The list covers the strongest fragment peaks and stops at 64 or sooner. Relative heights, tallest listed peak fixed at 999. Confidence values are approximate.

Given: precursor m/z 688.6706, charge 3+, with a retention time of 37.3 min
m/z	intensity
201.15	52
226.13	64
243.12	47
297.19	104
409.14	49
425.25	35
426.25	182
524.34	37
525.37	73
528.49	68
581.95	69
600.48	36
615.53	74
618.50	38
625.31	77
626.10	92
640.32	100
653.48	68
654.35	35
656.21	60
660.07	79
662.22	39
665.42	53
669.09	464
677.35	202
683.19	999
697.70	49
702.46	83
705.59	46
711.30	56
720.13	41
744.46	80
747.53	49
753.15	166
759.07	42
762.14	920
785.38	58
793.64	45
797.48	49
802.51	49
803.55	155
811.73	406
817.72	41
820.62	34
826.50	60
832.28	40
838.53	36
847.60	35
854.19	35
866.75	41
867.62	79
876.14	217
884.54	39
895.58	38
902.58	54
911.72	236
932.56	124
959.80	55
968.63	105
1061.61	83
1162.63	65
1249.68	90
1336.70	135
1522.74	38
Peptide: QNAEVWSSTEETSSPKRK
Conf.: 99%
Chemical formula: C86H138N26O33 | Calculated monoisotopic mass: 2062.9920 Da | Share of listed intensity explained: 60% | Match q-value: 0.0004 | Source protein: Sorbin and SH3 domain-containing protein 2 isoform X1 (SORBS2, A0ABM5GIG9) | Species: Pogona vitticeps | Observed mass: 2062.990 Da | Stretches of unproven order: P15-K18
Identified fragments:
  226.13 b2-NH3
  243.12 b2
  297.19 b3-NH3
  425.25 b4-H2O
  426.25 b4-NH3
  524.34 b5-H2O
  528.49 y4
  581.95 y10++
  615.53 y5
  625.31 y11++
  640.32 b17+++ or y17-H2O+++
  669.09 y12++
  702.46 y6
  711.30 b6-NH3
  753.15 y13-H2O++
  762.14 y13++
  797.48 b7-H2O
  802.51 y14-H2O++
  803.55 y7
  811.73 y14++
  876.14 y15++
  911.72 y16++
  932.56 y8
  968.63 y17++
  1061.61 y9
  1162.63 y10
  1249.68 y11
  1336.70 y12
  1522.74 y13

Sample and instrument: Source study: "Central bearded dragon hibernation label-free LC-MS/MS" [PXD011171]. Sample species: Pogona vitticeps. Digestion of the proteins employed trypsin. What were the spectra measured on? Orbitrap Fusion Lumos. Fragments were measured at unit resolution, so match them within 0.5 m/z.